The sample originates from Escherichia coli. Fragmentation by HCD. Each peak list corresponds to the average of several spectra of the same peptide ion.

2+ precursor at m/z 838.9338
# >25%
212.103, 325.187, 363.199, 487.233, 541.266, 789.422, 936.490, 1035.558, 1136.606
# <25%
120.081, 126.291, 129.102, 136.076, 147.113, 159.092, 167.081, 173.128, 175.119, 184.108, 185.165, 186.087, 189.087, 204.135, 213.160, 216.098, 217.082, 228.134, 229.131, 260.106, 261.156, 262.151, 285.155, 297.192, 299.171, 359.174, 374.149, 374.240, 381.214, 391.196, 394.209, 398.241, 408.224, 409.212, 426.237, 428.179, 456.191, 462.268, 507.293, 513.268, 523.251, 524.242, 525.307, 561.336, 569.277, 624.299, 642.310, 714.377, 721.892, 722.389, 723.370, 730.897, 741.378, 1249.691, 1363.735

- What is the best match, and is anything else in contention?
  TDPNLTVFNNVVTSR (near certain, 99%)

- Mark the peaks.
  120.081 imm F; 175.119 y1; 184.108 int. PN-28; 189.087 a2; 212.103 int. PN; 217.082 b2; 228.134 int. NL; 262.151 y2; 325.187 int. PNL; 363.199 y3; 426.237 int. PNLT; 428.179 b4; 462.268 y4; 513.268 a5; 523.251 b5-18; 525.307 int. PNLTV; 541.266 b5; 561.336 y5; 624.299 b6-18; 642.310 b6; 721.892 y13-18^2; 722.389 y13-17^2; 723.370 b7-18; 730.897 y13^2; 741.378 b7; 789.422 y7; 936.490 y8; 1035.558 y9; 1136.606 y10; 1249.691 y11; 1363.735 y12

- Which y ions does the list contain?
  y1, y2, y3, y4, y5, y7, y8, y9, y10, y11, y12 and y13.

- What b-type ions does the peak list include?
  b2, b4, b5, b6 and b7.

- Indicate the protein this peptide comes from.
  Phosphoethanolamine transferase EptC (eptC, P0CB39), residues 271 to 285.

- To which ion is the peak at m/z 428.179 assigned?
  The ion b4 gives the peak at m/z 428.179; it corresponds to the first 4 residues (TDPN), charge 1+.